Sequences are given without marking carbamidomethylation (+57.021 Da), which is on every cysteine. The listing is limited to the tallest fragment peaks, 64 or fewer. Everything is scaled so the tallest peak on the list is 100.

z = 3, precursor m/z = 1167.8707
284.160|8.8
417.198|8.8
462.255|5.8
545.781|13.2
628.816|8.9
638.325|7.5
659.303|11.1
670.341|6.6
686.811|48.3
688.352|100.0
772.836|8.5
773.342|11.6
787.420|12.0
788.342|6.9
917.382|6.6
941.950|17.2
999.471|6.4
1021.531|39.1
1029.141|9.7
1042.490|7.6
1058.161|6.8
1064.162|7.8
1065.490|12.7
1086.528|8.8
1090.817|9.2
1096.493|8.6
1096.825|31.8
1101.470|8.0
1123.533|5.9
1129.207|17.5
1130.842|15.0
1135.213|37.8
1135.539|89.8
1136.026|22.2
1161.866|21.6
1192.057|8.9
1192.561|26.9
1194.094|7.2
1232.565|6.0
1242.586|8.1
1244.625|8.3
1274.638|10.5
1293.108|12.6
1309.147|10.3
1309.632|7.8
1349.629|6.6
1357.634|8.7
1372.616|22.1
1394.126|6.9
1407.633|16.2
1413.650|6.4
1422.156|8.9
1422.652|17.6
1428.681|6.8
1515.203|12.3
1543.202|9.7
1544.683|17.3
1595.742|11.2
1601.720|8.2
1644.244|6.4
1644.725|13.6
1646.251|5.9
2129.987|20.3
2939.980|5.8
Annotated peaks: 284.160 [b3-18]; 417.198 [b4]; 462.255 [y4]; 545.781 [y10-98^2+]; 659.303 [b7]; 670.341 [y6-18]; 686.811 [y12^2+]; 688.352 [y6]; 772.836 [y14^2+]; 773.342 [y14^2+ iso1]; 787.420 [y7]; 788.342 [b8]; 917.382 [b9]; 941.950 [y17^2+]; 999.471 [b20-17^2+]; 1021.531 [y9]; 1042.490 [y19^2+]; 1065.490 [b21^2+]; 1086.528 [y21-98^2+]; 1096.493 [y31^3+]; 1096.825 [y31^3+ iso1]; 1101.470 [b11-18]; 1135.213 [prec-98^3+]; 1135.539 [prec-98^3+ iso1]; 1161.866 [prec-18^3+]; 1192.057 [y22^2+]; 1232.565 [b12]; 1242.586 [y23^2+]; 1274.638 [y12-98]; 1293.108 [y24^2+]; 1357.634 [y25^2+]; 1372.616 [y12]; 1407.633 [b27^2+]; 1413.650 [y26-17^2+]; 1422.156 [y26^2+]; 1422.652 [y26^2+ iso1]; 1543.202 [y29^2+]; 1644.244 [y31^2+]; 2129.987 [b21]
Possible peptides:
1) ITSDGGQEETTLGESNPLKGDPSS(+79.97)PHVPEESVK (confidence 98%)
Mass error: +2.0 ppm | Matched intensity: 73% | Backbone bonds with an ion: 16 of 32

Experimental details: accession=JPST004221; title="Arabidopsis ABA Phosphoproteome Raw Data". Species sampled: Arabidopsis thaliana. The protein sample was treated with trypsin for digestion. Mass spectrometer Q Exactive, fragmentation HCD.